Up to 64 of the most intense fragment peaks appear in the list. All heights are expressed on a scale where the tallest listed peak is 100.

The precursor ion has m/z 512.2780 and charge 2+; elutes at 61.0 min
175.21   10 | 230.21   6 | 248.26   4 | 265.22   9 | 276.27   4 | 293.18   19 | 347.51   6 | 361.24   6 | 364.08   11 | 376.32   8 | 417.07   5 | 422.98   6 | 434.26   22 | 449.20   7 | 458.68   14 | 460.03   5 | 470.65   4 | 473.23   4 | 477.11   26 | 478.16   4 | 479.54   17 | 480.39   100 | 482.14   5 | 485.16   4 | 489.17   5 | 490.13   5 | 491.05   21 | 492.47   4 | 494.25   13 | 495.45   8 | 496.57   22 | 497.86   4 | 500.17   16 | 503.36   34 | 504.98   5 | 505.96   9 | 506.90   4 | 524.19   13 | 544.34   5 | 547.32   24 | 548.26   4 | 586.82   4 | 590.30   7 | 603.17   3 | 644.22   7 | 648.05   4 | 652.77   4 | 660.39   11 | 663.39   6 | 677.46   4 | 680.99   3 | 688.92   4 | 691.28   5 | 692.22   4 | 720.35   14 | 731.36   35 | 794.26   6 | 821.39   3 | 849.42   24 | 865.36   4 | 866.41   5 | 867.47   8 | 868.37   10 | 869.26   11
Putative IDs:
1. YEALLSATR 99%
Modifications: none | Molecular formula: C45H74N12O15 | Monoisotopic mass: 1022.5397 Da | Mass error: +1.7 ppm | Matched intensity: 38% | Bond coverage: 7 of 8 | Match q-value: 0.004 | From protein: Uncharacterized protein (PAPYR_6508, A0ABQ8UHC5) | Protein positions: 294-302 | Organism: Paratrimastix pyriformis
Peak identities: 175.21 (y_1+); 276.27 (y_2+); 434.26 (y_4+); 547.32 (y_5+); 660.39 (y_6+); 731.36 (y_7+); 293.18 (b_2+); 364.08 (b_3+); 477.11 (b_4+); 590.30 (b_5+); 677.46 (b_6+); 849.42 (b_8+); 720.35 (a_7+); 265.22 (a_2+ or y_5-H2O++); 503.36 (parent-H2O++); 478.16 (b_4+ iso1); 548.26 (y_5+ iso1)

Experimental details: In terms of species, the sample is from Paratrimastix pyriformis. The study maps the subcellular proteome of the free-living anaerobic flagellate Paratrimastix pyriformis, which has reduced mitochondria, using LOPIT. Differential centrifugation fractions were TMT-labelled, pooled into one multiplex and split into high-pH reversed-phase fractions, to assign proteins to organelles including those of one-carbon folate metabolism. Proteins were subjected to digestion with trypsin. Data were collected with CID fragmentation on Orbitrap Fusion. MS2 resolution: low (0.5 m/z tolerance).